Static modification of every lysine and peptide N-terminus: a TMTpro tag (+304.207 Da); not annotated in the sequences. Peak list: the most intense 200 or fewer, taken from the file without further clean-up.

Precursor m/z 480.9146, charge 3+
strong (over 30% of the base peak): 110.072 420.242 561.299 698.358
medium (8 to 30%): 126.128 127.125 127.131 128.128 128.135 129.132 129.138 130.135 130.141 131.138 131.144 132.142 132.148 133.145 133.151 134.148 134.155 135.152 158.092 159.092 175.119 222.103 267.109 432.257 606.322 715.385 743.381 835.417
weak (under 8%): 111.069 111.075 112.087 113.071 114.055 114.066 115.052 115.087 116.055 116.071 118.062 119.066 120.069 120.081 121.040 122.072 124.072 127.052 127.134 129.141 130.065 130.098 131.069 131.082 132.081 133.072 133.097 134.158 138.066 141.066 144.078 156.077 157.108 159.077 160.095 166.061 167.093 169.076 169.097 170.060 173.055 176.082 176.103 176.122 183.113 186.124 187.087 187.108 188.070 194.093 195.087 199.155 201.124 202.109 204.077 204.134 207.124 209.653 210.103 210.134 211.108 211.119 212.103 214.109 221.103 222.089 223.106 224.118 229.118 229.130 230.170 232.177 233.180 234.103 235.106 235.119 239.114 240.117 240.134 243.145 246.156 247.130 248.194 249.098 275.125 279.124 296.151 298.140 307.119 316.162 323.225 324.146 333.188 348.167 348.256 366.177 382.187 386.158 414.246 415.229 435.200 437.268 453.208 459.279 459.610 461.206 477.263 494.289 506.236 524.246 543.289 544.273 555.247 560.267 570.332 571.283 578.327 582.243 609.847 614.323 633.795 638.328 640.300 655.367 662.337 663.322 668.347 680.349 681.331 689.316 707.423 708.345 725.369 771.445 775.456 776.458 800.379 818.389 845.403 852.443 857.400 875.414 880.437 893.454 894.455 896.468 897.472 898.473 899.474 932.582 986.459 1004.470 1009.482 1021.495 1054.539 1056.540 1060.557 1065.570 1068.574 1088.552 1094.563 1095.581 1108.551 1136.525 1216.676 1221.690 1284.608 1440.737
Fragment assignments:
immonium H	110.072
immonium H 13C	111.075
immonium R-NH3	112.087
reporter ion	126.128
reporter ion	127.125
reporter ion	127.131
reporter ion	127.134
reporter ion	128.128
reporter ion	128.135
reporter ion	129.132
reporter ion	129.138
reporter ion	129.141
reporter ion	130.135
reporter ion	130.141
internal SA-CO	131.082
reporter ion	131.138
reporter ion	131.144
reporter ion	132.142
reporter ion	132.148
reporter ion	133.145
reporter ion	133.151
reporter ion	134.148
reporter ion	134.155
reporter ion	134.158
reporter ion	135.152
internal SA-H2O	141.066
y1-H2O	157.108
y1-NH3	158.092
internal SA	159.077
immonium W	159.092
immonium W 13C	160.095
internal VS-H2O	169.097
y1	175.119
y1 13C	176.122
internal VS	187.108
internal EV-CO	201.124
internal EV-H2O	211.108
internal EV	229.118
y2-NH3	229.130
internal HE-CO	239.114
internal HE-CO 13C	240.117
y2	246.156
internal HH-CO	247.130
internal HE-H2O	249.098
internal HE	267.109
internal HH	275.125
internal WH-CO	296.151
y3-NH3	316.162
internal WH	324.146
y3	333.188
internal HEV-H2O	348.167
internal HEV	366.177
y4-H2O	414.246
y4-NH3	415.229
b1	420.242
y4	432.257
internal HEVS	453.208
internal WHH	461.206
y5-H2O	543.289
y5-NH3	544.273
y5	561.299
a2	578.327
b2	606.322
y6-H2O	680.349
y6-NH3	681.331
y6	698.358
a3	715.385
b3-H2O	725.369
b3	743.381
y7-NH3	818.389
y7	835.417
a4	852.443
b4	880.437
y8-NH3	1004.470
b5	1009.482
y8	1021.495
b6	1108.551
prec	1440.737
Top hit: DWHHEVSAR
Probability correct: 99%
Other contenders: none in contention
Elemental formula: C57[13C]7H94N18[15N]2O18
Error: -0.7 ppm
Explained intensity: 85%
Backbone bonds with an ion: 8 of 8
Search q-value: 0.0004
Neutral mass: 1439.722 Da
Residues whose order the peaks leave open: none

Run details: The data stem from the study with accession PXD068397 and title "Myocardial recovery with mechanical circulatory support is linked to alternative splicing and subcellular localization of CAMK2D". Source organism: Homo sapiens. Enzymatic digestion was performed using trypsin. Tandem mass spectra were obtained on Q Exactive HF-X. These are deconvoluted peaks, so an ion of higher charge, the precursor included, can appear at its 1+ m/z.